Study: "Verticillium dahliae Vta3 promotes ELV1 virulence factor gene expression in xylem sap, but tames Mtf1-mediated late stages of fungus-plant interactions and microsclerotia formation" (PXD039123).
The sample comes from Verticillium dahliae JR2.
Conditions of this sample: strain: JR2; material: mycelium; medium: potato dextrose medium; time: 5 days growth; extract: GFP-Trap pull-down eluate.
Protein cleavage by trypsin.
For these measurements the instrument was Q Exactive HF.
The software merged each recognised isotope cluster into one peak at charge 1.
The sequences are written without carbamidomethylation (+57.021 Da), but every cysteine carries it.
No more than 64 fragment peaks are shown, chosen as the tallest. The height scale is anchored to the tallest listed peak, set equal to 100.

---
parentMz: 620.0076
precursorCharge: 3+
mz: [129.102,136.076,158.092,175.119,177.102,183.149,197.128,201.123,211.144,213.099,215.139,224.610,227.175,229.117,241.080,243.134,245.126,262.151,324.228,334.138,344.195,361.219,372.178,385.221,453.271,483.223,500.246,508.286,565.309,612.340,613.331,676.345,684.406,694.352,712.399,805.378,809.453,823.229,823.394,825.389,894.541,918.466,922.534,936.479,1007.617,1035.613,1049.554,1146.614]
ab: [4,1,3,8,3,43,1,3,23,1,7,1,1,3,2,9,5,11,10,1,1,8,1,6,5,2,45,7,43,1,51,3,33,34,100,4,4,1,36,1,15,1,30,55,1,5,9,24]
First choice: RLDDLVPILEEGFVSR, probability 99%
PTMs: none; Monoisotopic mass: 1856.9996 Da; Explained intensity: 98%; Bond coverage: 13 of 15; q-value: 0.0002
Assigned peaks: 158.092 -> y1-NH3 | 175.119 -> y1 | 183.149 -> int. PI-CO | 197.128 -> int. VP | 201.123 -> int. LD-CO | 211.144 -> int. PI | 215.139 -> int. LE-CO | 227.175 -> int. IL | 229.117 -> int. LD | 243.134 -> int. LE | 245.126 -> y2-NH3 | 262.151 -> y2 | 324.228 -> int. PIL | 334.138 -> int. EGF | 344.195 -> y3-NH3 | 361.219 -> y3 | 372.178 -> int. LEE | 385.221 -> b3 | 453.271 -> int. PILE | 483.223 -> b4-NH3 | 500.246 -> b4 | 508.286 -> y4 | 565.309 -> y5 | 613.331 -> b5 | 676.345 -> y6-H2O | 684.406 -> a6 | 694.352 -> y6 | 712.399 -> b6 | 805.378 -> y7-H2O | 809.453 -> b7 | 823.394 -> y7 | 894.541 -> a8 | 918.466 -> y8-H2O | 922.534 -> b8 | 936.479 -> y8 | 1035.613 -> b9 | 1049.554 -> y9 | 1146.614 -> y10